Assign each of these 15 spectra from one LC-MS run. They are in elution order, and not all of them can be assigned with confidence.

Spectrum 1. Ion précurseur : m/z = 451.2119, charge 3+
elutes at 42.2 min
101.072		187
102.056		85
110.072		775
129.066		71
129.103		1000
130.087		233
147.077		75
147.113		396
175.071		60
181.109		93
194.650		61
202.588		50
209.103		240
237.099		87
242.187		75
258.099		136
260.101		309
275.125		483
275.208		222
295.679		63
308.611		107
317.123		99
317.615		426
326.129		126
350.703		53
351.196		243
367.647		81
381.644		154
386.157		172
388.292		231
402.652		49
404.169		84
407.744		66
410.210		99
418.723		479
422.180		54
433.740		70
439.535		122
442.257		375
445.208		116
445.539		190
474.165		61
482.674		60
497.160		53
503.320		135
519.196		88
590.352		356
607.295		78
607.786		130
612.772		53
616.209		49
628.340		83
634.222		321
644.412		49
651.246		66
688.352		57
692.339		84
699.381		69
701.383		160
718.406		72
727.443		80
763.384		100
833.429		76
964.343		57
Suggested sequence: HHEN[Deamidated]DQSDIKK (0.99)
PTMs: deamidation on N4; Elemental formula: C55H86N18O22; Share of listed intensity explained: 70%; Backbone bonds with an ion: 10 of 10; Stretches of unproven order: none
Assignments: 147.113 y1; 275.208 y2; 388.292 y3; 194.650 y3^2+; 503.320 y4; 590.352 y5; 295.679 y5^2+; 718.406 y6; 607.786 y10^2+; 275.125 b2; 404.169 b3; 202.588 b3^2+; 519.196 b4; 260.101 b4^2+; 634.222 b5; 317.615 b5^2+; 381.644 b6^2+; 964.343 b8; 482.674 b8^2+; 129.103 y1-H2O; 130.087 y1-NH3; 701.383 y6-NH3; 350.703 y6-H2O^2+; 351.196 y6-NH3^2+; 386.157 b3-H2O; 616.209 b5-H2O; 308.611 b5-H2O^2+; 474.165 b8-NH3^2+; 445.208 p-H2O^3+; 445.539 p-NH3^3+; 242.187 IK internal; 497.160 HEN[Deamidated]D internal; 101.072 imm(Q); 102.056 imm(E); 110.072 imm(H)

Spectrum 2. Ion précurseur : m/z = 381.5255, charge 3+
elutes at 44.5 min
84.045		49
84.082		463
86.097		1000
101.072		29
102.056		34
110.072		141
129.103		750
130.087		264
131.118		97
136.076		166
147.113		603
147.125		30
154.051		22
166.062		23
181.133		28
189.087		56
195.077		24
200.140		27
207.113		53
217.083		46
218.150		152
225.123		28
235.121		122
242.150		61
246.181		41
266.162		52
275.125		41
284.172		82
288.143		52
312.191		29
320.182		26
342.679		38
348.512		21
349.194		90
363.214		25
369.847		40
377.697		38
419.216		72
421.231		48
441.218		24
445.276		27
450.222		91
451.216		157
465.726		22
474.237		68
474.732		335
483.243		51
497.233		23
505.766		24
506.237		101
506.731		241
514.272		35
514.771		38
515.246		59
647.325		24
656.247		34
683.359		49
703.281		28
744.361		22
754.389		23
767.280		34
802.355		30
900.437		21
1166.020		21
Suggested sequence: LQM[Oxidation]DH[Carbamidomethyl]QAVK (0.70)
Assignments: 147.113 y1; 246.181 y2; 445.276 y4; 320.182 y5^2+; 754.389 y6; 377.697 y6^2+; 451.216 y7^2+; 515.246 y8^2+; 242.150 b2; 129.103 y1-H2O; 130.087 y1-NH3; 419.216 y7-CH4SO^2+; 483.243 y8-CH4SO^2+; 506.237 y8-H2O^2+; 506.731 y8-NH3^2+; 225.123 b2-NH3; 84.045 imm(Q-NH3); 84.082 imm(K-NH3); 86.097 imm(L/I); 101.072 imm(Q); 110.072 imm(H)

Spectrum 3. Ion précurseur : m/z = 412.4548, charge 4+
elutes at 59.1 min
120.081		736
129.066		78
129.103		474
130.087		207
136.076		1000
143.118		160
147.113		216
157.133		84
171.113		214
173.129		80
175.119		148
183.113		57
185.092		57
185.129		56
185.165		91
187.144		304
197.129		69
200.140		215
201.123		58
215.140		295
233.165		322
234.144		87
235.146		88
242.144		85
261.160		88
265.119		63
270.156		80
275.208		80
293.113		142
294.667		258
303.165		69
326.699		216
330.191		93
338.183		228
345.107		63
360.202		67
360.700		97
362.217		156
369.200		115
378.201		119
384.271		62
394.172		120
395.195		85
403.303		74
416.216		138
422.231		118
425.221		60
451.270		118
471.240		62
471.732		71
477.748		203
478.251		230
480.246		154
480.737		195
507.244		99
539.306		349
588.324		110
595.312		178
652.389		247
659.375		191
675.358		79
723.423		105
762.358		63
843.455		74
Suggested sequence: TIYEYQESN[Deamidated]DKKK (0.85); or TIYEYQ[Deamidated]ESNDKKK (0.05)
Localization is not certain.
PTMs: deamidation on N9; Elemental formula: C72H111N17O27; Share of listed intensity explained: 35%; Backbone bonds with an ion: 8 of 12; Stretches of unproven order: T1-I2, Y5-Q6, S8-D10
Assignments (top candidate): 147.113 y1; 275.208 y2; 403.303 y3; 360.700 y6^2+; 425.221 y7^2+; 215.140 b2; 378.201 b3; 507.244 b4; 129.103 y1-H2O; 130.087 y1-NH3; 416.216 y7-H2O^2+; 480.246 y8-H2O^2+; 480.737 y8-NH3^2+; 197.129 b2-H2O; 187.144 a2; 136.076 imm(Y)

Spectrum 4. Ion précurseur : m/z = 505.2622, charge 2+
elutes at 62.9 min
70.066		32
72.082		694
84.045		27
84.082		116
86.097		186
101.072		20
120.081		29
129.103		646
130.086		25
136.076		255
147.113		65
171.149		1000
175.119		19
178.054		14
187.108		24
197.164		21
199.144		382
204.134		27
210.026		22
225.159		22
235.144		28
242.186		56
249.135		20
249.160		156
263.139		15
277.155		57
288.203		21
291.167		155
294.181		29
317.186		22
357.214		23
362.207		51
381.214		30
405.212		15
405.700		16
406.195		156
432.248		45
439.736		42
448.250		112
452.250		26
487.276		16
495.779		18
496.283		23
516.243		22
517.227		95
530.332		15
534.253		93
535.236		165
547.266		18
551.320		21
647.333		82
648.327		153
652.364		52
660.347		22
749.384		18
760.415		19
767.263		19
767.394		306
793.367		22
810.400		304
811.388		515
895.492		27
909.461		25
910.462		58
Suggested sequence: VVYIQ[Deamidated]DSGK (0.85)
PTMs: deamidation on Q5; Elemental formula: C45H72N10O16; Share of listed intensity explained: 74%; Backbone bonds with an ion: 8 of 8; Stretches of unproven order: none
Assignments: 147.113 y1; 204.134 y2; 291.167 y3; 406.195 y4; 535.236 y5; 648.327 y6; 811.388 y7; 910.462 y8; 199.144 b2; 362.207 b3; 129.103 y1-H2O; 130.086 y1-NH3; 187.108 y2-NH3; 517.227 y5-H2O; 793.367 y7-H2O; 171.149 a2; 235.144 VY-CO internal; 249.160 YI-CO internal; 263.139 VY internal; 277.155 YI internal; 72.082 imm(V); 84.082 imm(K-NH3); 86.097 imm(L/I); 136.076 imm(Y)

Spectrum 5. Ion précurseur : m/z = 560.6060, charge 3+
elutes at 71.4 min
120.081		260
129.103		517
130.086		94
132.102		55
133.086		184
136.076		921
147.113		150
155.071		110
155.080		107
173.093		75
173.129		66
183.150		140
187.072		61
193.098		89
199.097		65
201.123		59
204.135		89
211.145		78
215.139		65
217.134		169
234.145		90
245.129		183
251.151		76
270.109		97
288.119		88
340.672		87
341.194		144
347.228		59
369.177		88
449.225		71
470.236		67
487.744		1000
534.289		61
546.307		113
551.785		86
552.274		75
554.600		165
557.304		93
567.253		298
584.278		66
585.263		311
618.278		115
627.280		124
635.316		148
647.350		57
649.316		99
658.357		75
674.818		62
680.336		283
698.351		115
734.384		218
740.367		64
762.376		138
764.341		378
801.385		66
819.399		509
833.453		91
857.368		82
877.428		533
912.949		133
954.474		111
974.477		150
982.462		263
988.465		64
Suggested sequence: EALLHTDGYIN[Ammonia-loss]EHGK (0.70)
Assignments: 147.113 y1; 204.135 y2; 341.194 y3; 470.236 y4; 567.253 y5; 680.336 y6; 340.672 y6^2+; 627.280 y11^2+; 740.367 y13^2+; 129.103 y1-H2O; 130.086 y1-NH3; 618.278 y11-H2O^2+; 674.818 y12-H2O^2+; 546.307 b5-H2O; 647.350 b6-H2O; 762.376 b7-H2O; 819.399 b8-H2O; 982.462 b9-H2O; 173.093 a2; 554.600 p-H2O^3+; 136.076 imm(Y)

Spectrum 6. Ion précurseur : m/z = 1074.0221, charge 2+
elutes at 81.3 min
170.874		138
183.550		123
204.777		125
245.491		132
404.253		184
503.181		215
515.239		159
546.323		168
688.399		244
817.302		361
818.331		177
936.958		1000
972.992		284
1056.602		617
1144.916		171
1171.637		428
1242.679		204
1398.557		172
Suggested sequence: TTAPEM[Oxidation]EQADPTAVAAAASIGK selected as M+1 (0.90)
PTMs: oxidation on M6; Elemental formula: C89H148N24O35S; Share of listed intensity explained: 62%; Backbone bonds with an ion: 7 of 21; Stretches of unproven order: T1-A3, P4-Q8, P11-V14, S19-K22
Assignments: 404.253 y4; 546.323 y6; 688.399 y8; 1056.602 y12; 1171.637 y13; 1242.679 y14; 936.958 y19^2+; 503.181 PEM[Oxidation]E internal

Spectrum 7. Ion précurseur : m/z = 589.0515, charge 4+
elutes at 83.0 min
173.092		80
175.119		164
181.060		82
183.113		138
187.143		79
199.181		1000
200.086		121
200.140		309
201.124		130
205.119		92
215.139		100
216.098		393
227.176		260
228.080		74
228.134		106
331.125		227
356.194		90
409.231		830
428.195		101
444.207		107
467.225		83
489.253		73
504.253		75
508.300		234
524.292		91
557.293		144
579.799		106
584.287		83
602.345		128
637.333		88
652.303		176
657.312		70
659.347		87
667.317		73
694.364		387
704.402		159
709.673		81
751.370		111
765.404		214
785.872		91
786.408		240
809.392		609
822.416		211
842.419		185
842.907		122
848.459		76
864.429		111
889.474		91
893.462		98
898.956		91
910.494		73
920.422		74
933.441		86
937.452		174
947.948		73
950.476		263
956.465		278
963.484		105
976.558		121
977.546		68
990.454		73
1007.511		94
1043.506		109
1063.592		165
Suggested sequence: LISQDILKEN[Deamidated]NFQDGEVPHR (0.55); or LISQDILKENN[Deamidated]FQDGEVPHR (0.40)
Localization is not certain.
Assignments (top candidate): 175.119 y1; 409.231 y3; 205.119 y3^2+; 508.300 y4; 694.364 y6; 809.392 y7; 937.452 y8; 785.872 y13^2+; 898.956 y15^2+; 956.465 y16^2+; 709.673 y18^3+; 227.176 b2; 557.293 b5; 920.422 y8-NH3; 947.948 y16-NH3^2+; 199.181 a2; 183.113 IS-H2O internal; 201.124 IS internal; 216.098 SQ internal; 331.125 SQD internal; 444.207 ISQD internal

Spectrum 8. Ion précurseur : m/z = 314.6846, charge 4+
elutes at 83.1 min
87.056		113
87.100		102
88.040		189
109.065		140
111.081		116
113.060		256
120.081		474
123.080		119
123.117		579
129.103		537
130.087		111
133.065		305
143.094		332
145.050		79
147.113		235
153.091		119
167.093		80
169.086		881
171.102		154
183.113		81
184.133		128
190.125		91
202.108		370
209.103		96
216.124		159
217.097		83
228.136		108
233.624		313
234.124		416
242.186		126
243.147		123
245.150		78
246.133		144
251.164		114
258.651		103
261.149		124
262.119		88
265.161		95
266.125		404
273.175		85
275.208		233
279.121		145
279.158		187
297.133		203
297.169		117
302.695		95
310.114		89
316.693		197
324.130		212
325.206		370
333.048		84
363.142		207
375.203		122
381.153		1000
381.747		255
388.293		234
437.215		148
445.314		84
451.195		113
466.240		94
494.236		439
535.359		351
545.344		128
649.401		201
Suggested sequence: AH[Carbamidomethyl]DLLNFIKK (0.45); or [Carbamidomethyl]-AHDLLNFIKK (0.15); or AHD[Carbamidomethyl]LLNFIKK (0.10)
Localization is not certain.
Assignments (top candidate): 147.113 y1; 275.208 y2; 388.293 y3; 535.359 y4; 649.401 y5; 325.206 y5^2+; 381.747 y6^2+; 266.125 b2; 381.153 b3; 494.236 b4; 129.103 y1-H2O; 130.087 y1-NH3; 316.693 y5-NH3^2+; 363.142 b3-H2O; 466.240 a4; 375.203 LNF internal; 87.056 imm(N); 88.040 imm(D); 120.081 imm(F)

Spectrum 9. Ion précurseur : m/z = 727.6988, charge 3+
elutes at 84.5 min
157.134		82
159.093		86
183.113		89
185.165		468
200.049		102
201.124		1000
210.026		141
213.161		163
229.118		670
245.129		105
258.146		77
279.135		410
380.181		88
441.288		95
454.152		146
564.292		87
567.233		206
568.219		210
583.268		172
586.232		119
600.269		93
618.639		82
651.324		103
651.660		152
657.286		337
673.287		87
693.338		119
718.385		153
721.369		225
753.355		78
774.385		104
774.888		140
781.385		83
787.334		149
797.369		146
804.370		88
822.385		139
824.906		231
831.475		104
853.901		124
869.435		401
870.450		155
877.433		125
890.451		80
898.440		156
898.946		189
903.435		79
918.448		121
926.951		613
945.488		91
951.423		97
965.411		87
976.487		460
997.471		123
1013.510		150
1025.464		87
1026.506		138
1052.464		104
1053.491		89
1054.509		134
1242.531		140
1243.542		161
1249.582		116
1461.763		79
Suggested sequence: DIVGFTYENKHEC[Carbamidomethyl]VEIVK selected as M+1 (0.90)
PTMs: carbamidomethylation on C13; Elemental formula: C97H150N24O31S; Share of listed intensity explained: 35%; Backbone bonds with an ion: 6 of 17; Stretches of unproven order: D1-I2, Y7-K10, H11-K18
Assignments: 1013.510 y8; 774.385 y12^2+; 824.906 y13^2+; 898.440 y14^2+; 926.951 y15^2+; 976.487 y16^2+; 651.324 y16^3+; 229.118 b2; 201.124 a2; 651.660 y16^3+ iso1; 774.888 y12^2+ iso1; 898.946 y14^2+ iso1

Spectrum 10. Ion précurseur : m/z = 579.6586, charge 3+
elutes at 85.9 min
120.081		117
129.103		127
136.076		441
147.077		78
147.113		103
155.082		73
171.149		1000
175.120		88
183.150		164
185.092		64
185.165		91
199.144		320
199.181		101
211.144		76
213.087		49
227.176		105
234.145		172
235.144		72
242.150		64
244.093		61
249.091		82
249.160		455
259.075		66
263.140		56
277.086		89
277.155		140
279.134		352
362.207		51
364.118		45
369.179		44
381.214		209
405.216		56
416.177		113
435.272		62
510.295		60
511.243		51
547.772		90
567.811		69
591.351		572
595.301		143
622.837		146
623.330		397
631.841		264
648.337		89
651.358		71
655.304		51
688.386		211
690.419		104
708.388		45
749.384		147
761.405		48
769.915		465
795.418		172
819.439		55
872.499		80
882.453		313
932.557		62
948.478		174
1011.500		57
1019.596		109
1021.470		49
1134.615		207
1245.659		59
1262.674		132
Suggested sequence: VVYIQDSGK[Carbamidomethyl]VPIFSK (0.75)
Assignments: 147.113 y1; 234.145 y2; 381.214 y3; 591.351 y5; 690.419 y6; 932.557 y8; 1019.596 y9; 510.295 y9^2+; 1134.615 y10; 567.811 y10^2+; 1262.674 y11; 631.841 y11^2+; 688.386 y12^2+; 769.915 y13^2+; 199.144 b2; 362.207 b3; 129.103 y1-H2O; 1245.659 y11-NH3; 622.837 y11-H2O^2+; 623.330 y11-NH3^2+; 761.405 y13-NH3^2+; 171.149 a2; 183.150 PI-CO internal; 211.144 PI internal; 235.144 VY-CO internal; 242.150 IQ internal; 244.093 QD internal; 249.160 YI-CO internal; 263.140 VY internal; 277.155 YI internal; 405.216 YIQ internal; 120.081 imm(F); 136.076 imm(Y)

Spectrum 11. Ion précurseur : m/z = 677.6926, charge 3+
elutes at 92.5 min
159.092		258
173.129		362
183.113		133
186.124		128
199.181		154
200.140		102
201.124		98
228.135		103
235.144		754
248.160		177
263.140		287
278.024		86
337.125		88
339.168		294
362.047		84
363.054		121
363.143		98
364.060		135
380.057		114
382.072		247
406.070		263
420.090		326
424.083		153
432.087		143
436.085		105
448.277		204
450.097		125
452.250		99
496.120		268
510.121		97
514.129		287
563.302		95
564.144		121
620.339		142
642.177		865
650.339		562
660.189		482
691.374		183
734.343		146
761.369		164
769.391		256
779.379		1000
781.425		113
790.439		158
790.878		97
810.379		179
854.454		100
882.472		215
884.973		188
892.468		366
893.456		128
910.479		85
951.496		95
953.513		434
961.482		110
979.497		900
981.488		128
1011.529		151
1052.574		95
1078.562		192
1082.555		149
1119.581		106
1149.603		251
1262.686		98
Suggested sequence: YVSSK[Carbamidomethyl]FIAVSLESDSLTK (0.70)
Assignments: 248.160 y2; 448.277 y4; 563.302 y5; 650.339 y6; 779.379 y7; 892.468 y8; 979.497 y9; 1078.562 y10; 1149.603 y11; 1262.686 y12; 884.973 y16^2+; 263.140 b2; 769.391 b6; 882.472 b7; 953.513 b8; 1052.574 b9; 691.374 b12^2+; 761.369 y7-H2O; 961.482 y9-H2O; 235.144 a2; 173.129 SL-CO internal; 183.113 SL-H2O internal; 201.124 SL internal

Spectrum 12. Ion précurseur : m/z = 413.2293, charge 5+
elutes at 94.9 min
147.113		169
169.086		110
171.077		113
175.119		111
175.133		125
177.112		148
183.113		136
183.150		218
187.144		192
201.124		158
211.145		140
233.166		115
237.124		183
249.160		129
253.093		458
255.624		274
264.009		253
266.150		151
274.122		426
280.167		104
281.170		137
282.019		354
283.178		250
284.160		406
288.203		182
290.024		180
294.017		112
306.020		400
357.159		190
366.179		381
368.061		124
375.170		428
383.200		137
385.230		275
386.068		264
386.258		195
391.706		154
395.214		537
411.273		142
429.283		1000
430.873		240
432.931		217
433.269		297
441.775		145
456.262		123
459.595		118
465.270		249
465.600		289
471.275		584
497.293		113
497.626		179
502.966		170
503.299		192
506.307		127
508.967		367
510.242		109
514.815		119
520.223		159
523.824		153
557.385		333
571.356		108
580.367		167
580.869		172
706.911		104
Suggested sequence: IC[Carbamidomethyl]TYIDHLFQTIKPK[Carbamidomethyl]K (0.70)
Assignments: 147.113 y1; 429.283 y3; 557.385 y4; 386.258 y6^2+; 523.824 y8^2+; 580.367 y9^2+; 432.931 y10^3+; 471.275 y11^3+; 508.967 y12^3+; 274.122 b2; 375.170 b3; 411.273 y3-H2O; 441.775 y7-NH3^2+; 514.815 y8-H2O^2+; 571.356 y9-H2O^2+; 357.159 b3-H2O; 520.223 b4-H2O; 366.179 IDH internal; 433.269 y10^3+ iso1; 580.869 y9^2+ iso1

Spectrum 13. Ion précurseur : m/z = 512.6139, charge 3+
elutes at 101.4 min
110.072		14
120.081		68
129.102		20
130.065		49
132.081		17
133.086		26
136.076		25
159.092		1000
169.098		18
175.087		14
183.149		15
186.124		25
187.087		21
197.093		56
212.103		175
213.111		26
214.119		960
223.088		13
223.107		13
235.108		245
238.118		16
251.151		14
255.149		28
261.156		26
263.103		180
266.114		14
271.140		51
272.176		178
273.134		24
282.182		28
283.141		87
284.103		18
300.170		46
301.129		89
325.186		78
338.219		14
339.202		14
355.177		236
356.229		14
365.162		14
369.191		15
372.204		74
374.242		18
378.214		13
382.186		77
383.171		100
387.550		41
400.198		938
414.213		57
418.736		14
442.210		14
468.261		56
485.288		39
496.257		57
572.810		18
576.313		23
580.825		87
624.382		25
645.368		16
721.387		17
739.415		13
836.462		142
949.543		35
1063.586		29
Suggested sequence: DFLPNLPDLHLNK (0.99)
PTMs: none; Elemental formula: C71H110N18O20; Share of listed intensity explained: 16%; Backbone bonds with an ion: 9 of 12; Stretches of unproven order: D1-F2, L9-H10, N12-K13
Assignments: 261.156 y2; 374.242 y3; 624.382 y5; 739.415 y6; 836.462 y7; 418.736 y7^2+; 949.543 y8; 1063.586 y9; 580.825 y10^2+; 387.550 y10^3+; 263.103 b2; 129.102 y1-H2O; 356.229 y3-H2O; 235.108 a2; 110.072 imm(H); 120.081 imm(F)

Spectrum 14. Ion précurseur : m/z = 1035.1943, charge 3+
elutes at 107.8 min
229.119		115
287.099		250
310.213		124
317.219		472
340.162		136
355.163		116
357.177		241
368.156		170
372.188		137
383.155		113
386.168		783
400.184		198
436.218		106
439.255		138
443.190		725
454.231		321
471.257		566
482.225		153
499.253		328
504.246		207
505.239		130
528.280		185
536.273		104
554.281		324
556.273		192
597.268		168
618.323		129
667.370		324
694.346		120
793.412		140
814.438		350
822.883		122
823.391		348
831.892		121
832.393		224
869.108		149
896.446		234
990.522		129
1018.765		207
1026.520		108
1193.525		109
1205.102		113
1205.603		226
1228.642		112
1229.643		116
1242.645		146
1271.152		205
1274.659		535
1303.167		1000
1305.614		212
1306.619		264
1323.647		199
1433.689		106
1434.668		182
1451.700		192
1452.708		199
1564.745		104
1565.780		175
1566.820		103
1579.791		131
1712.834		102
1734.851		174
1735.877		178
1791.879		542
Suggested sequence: VGNDIPVLEDLFPDTSTK[Carbamidomethyl]DAM[Oxidation]NLLDGIK (0.20); or VGNDIPVLEDLFPDTSTKD[Carbamidomethyl]AM[Oxidation]NLLDGIK (0.10)
Localization is not certain.
Assignments (top candidate): 317.219 y3; 990.522 y9; 1579.791 y14; 1791.879 y16; 896.446 y16^2+; 1026.520 y18^2+; 1205.102 y21^2+; 1303.167 y23^2+; 386.168 b4; 499.253 b5; 1712.834 b16; 1271.152 y23-CH4SO^2+; 368.156 b4-H2O; 482.225 b5-NH3; 471.257 a5; 287.099 GND internal; 310.213 IPV internal; 372.188 K[Carbamidomethyl]DA internal; 400.184 GNDI internal; 439.255 PVLE internal; 554.281 PVLED internal; 667.370 PVLEDL internal; 1205.603 y21^2+ iso1

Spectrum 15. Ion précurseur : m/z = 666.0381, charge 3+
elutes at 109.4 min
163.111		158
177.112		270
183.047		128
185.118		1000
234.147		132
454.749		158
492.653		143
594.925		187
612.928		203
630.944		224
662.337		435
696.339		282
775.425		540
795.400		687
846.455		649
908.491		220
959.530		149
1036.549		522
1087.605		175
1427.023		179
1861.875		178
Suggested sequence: IPDPLC[Carbamidomethyl]VIQIALEGEISK selected as M+1 (0.90)
PTMs: carbamidomethylation on C6; Elemental formula: C89H151N21O28S; Share of listed intensity explained: 57%; Backbone bonds with an ion: 8 of 17; Stretches of unproven order: I1-C6, E13-I16, S17-K18
Assignments: 234.147 y2; 662.337 y6; 775.425 y7; 846.455 y8; 959.530 y9; 1087.605 y10; 696.339 b6; 795.400 b7; 908.491 b8; 1036.549 b9

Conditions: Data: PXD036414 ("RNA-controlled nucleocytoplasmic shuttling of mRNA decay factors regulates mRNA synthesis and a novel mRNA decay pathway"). Sampled organism(s): Saccharomyces cerevisiae. Experimental condition: treatment: anti-FLAG pull-down (bait Xrn1-FLAG); extract: SDS-PAGE in-gel tryptic digest. For digestion, trypsin was used. Fragmentation: HCD; instrument: Q Exactive.